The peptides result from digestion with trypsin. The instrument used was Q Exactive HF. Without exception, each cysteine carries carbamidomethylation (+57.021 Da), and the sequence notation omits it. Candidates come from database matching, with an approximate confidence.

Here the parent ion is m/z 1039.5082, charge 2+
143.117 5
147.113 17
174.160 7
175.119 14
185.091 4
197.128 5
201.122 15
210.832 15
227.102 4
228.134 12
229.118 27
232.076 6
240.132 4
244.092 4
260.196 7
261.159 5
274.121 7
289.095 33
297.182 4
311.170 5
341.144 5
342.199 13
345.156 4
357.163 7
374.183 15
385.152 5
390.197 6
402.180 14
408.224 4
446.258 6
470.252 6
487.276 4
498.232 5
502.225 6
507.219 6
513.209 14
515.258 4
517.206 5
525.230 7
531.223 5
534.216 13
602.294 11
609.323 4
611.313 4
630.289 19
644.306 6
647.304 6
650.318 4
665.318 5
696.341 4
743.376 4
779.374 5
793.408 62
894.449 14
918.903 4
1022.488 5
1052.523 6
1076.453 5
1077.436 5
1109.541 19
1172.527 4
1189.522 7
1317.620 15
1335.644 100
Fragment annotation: {"147.113": "y1", "260.196": "y2", "446.258": "y4", "609.323": "y5", "793.408": "y7", "894.449": "y8", "1052.523": "y10", "1109.541": "y11", "1335.644": "y13", "229.118": "b2", "342.199": "b3", "502.225": "b4", "630.289": "b6", "743.376": "b7", "1317.620": "y13-H2O", "201.122": "a2", "602.294": "a6", "185.091": "PS internal", "227.102": "PE internal", "232.076": "CA internal", "244.092": "EGG internal", "274.121": "LC internal", "289.095": "CAG internal", "341.144": "PEGG internal", "345.156": "LCA internal", "402.180": "LCAG internal", "534.216": "PSYGE internal", "647.304": "PSYGEI internal"}
Likeliest peptide: VELCAGIPEGGTTPSYGEIK (prob. 0.99)
Modifications: only the fixed ones; Chemical formula: C90H144N22O32S; Calculated monoisotopic mass: 2077.0038 Da; Error: -0.9 ppm; Share of listed intensity explained: 67%; Bonds covered: 13 of 19; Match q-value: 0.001